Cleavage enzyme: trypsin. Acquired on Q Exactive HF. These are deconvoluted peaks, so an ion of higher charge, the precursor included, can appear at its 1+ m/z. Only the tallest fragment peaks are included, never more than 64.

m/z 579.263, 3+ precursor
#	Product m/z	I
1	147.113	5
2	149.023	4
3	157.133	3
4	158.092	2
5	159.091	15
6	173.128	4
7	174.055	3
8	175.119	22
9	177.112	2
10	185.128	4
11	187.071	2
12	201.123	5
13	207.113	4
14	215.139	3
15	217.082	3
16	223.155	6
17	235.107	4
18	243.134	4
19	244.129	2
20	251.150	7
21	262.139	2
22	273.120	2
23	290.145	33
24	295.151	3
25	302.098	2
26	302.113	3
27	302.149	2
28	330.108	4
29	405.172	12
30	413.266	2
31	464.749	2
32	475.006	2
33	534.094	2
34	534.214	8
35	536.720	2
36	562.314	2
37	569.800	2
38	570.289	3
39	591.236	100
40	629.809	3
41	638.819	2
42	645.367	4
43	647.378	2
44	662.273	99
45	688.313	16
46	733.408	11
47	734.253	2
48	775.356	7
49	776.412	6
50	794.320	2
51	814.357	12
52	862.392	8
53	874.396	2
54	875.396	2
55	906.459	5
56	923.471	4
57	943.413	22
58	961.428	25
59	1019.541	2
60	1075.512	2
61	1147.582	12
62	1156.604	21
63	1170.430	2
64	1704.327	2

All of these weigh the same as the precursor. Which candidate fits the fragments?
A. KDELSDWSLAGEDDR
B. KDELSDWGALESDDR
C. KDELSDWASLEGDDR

A, sequence KDELSDWSLAGEDDR. Matched b and y ion counts: 12 for A, 7 for B and 8 for C.

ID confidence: 99%
Explained peaks:
y(5)	591.236
y(6)	662.273
y(2)	290.145
b(8)	961.428
y(1)	175.119
b(8)-18	943.413
b(6)	688.313
Imm-W	159.091
y(3)	405.172
y(8)	862.392
y(4)	534.214
y(7)	775.356
int(LS)	201.123
int(LS-28)	173.128
int(EL)	243.134
int(LA)	185.128
int(DW)	302.113
int(EL-28)	215.139
int(LA-28)	157.133
y(2)-17	273.120
b(7) isotope	875.396
int(GE)	187.071
b(7)	874.396
int(GED)	302.098
b(2)	244.129
y(1)-17	158.092